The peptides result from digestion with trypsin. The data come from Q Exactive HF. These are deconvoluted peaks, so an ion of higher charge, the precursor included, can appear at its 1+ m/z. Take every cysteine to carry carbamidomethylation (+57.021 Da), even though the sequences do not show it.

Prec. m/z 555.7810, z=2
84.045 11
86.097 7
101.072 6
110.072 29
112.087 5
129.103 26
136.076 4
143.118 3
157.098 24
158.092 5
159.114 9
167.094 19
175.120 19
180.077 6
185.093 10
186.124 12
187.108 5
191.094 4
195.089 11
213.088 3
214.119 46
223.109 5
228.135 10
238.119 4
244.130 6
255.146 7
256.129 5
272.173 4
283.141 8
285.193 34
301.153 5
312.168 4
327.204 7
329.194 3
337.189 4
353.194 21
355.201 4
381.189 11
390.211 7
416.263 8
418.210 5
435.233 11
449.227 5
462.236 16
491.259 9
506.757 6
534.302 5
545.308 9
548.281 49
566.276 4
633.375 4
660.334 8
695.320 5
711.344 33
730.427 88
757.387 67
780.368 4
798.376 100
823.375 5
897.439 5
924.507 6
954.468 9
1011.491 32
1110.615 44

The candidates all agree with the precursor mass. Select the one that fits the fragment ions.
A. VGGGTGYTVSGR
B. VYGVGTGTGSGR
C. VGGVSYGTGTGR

Choose C, VGGVSYGTGTGR. In terms of matched b and y ions, the counts are 7 for A, 2 for B and 12 for C.

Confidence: very high, 99%
Assignments: 798.376 y_8, 548.281 y_6, 214.119 b_3, 711.344 y_7, 1011.491 y_11, 129.103 a_2, 157.098 b_2, 175.120 y_1, 186.124 a_3, 954.468 y_10, 159.114 int(VS-CO), 491.259 y_5, 390.211 y_4, 244.130 int(GVS), 187.108 int(VS), 301.153 int(GGVS), 112.087 R-NH3 immonium, 449.227 y_9++, 158.092 y_1-NH3, 897.439 y_9, 780.368 y_8-H2O, 136.076 Y immonium